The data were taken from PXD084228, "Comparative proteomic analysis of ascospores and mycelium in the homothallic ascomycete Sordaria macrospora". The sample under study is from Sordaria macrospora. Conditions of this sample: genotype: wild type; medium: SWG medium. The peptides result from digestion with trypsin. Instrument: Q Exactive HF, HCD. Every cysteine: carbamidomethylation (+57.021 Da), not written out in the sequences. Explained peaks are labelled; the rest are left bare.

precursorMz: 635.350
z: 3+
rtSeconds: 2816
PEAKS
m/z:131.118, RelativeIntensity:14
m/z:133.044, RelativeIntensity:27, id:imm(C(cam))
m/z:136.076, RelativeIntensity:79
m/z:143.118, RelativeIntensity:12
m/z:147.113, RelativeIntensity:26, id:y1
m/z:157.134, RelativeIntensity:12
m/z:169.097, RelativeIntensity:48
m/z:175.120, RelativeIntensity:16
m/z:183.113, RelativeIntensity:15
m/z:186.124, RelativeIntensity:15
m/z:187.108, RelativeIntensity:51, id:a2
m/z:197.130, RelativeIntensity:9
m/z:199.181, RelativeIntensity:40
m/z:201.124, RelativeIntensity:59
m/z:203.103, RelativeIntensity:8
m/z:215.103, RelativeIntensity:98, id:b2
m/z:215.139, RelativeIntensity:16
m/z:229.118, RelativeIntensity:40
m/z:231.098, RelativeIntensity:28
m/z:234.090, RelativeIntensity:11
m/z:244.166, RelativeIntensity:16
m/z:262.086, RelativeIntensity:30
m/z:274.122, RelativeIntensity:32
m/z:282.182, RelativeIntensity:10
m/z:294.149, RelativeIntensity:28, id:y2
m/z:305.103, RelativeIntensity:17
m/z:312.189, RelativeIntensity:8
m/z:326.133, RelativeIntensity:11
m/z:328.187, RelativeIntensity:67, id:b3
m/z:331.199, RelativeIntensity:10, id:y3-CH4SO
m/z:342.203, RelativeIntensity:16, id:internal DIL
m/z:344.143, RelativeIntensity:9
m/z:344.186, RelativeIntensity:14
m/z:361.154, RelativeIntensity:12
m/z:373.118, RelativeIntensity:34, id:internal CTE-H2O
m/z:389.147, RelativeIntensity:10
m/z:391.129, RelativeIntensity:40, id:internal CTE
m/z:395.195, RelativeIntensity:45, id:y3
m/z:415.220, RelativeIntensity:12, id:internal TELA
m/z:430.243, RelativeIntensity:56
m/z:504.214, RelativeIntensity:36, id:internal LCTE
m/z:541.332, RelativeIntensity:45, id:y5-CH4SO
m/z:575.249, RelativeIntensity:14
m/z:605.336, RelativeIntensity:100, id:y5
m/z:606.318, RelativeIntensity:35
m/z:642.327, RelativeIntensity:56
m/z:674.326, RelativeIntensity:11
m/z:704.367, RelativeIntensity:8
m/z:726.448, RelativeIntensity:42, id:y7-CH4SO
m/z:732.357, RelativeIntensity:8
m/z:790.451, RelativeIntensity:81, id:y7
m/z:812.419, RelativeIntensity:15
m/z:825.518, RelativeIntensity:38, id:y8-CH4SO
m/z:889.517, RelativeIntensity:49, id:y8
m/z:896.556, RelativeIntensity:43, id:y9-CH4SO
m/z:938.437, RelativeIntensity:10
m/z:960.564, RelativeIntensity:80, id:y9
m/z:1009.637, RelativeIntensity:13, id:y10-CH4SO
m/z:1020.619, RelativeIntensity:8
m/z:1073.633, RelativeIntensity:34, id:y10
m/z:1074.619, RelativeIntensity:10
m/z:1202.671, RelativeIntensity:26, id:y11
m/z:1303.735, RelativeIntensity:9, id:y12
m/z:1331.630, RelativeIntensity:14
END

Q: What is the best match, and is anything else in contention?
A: VDILCTELAVGKPITM(ox)K (0.99)

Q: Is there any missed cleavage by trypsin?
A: No, none.

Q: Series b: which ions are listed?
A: b2 and b3.

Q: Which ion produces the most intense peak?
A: The peak at m/z 605.336 is y5: the last 5 residues (PITMK), charge 1+.

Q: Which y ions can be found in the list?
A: y1, y2, y3, y5, y7, y8, y9, y10, y11 and y12.